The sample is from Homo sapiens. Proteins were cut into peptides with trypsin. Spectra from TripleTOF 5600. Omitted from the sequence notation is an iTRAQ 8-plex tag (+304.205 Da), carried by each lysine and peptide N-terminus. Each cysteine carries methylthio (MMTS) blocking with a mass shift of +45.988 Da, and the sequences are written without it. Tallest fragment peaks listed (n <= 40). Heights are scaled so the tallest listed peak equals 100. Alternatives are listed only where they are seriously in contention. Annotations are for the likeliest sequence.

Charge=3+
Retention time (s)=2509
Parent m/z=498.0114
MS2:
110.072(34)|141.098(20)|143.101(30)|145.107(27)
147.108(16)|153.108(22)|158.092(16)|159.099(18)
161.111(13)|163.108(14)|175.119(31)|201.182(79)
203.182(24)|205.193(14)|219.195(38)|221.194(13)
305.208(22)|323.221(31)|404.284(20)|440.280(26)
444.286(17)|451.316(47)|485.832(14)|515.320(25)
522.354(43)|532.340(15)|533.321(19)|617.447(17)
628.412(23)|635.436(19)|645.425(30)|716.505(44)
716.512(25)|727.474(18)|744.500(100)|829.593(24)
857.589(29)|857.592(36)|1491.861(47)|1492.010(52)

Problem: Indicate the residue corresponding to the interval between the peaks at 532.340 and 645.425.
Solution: Subtraction gives 113.085, which matches the residue mass of leucine or isoleucine (L/I) (113.084).

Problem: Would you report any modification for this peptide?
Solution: No, there is none to report.

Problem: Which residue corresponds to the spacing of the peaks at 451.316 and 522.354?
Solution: Measured gap 71.038 versus residue mass 71.037: a match to alanine (A).

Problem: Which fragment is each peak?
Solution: 451.316 y1 +K | 522.354 y2 +A | 635.436 y3 +L | 532.340 b2 +RA | 645.425 b3 +L | 323.221 b3(2+) | 744.500 b4 +V | 857.589 b5 +I | 485.832 b6(2+) +L | 515.320 b2-17 | 628.412 b3-17 | 727.474 b4-17 | 617.447 a3 | 716.505 a4 | 829.593 a5 | 1492.010 parent

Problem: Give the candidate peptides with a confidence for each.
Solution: RALVILAK
P(correct): 99%

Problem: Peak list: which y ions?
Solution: y1, y2 and y3.

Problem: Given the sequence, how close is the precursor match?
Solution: Calculated m/z: 498.0113; error: +0.1 ppm.

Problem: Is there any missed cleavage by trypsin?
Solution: After R1; 1 in total.

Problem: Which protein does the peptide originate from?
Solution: Parkinson disease protein 7 (PARK7, Q99497), residues 5 to 12.